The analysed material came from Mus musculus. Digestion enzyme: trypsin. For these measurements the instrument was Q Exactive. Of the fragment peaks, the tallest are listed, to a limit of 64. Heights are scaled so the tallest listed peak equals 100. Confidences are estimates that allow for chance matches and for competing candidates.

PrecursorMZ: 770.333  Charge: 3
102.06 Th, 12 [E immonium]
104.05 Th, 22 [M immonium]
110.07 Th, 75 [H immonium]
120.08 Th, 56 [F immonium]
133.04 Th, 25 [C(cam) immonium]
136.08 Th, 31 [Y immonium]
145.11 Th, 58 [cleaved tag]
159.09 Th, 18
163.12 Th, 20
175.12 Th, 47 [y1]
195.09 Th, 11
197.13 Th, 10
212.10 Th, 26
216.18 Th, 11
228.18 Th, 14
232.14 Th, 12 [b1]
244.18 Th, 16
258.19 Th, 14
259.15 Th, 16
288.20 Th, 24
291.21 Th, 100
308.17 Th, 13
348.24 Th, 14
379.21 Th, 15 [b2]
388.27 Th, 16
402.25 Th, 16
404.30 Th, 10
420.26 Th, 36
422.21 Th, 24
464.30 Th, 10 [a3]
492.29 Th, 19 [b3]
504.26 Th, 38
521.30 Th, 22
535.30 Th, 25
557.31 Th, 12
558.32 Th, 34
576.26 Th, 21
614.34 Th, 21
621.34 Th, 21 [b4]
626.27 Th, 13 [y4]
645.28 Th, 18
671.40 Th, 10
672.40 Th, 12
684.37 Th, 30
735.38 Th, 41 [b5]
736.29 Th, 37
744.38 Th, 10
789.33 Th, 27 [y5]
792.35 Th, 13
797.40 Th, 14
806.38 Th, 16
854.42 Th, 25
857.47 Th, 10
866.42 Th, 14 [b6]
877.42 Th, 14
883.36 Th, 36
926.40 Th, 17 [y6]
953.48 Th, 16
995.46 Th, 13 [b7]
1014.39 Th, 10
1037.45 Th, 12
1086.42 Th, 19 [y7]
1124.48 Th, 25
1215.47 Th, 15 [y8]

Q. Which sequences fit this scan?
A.
1) [iTRAQ4plex]-SFLENMEVEC[Carbamidomethyl]HYQC[Carbamidomethyl]YR, high

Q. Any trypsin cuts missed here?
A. Missed sites: 0.

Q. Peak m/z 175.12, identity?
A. The annotation at m/z 175.12 is y1, which stands for the last residue (R), charge 1+.

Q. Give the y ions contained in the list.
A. y1, y4, y5, y6, y7 and y8.

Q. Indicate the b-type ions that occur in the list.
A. b1, b2, b3, b4, b5, b6 and b7.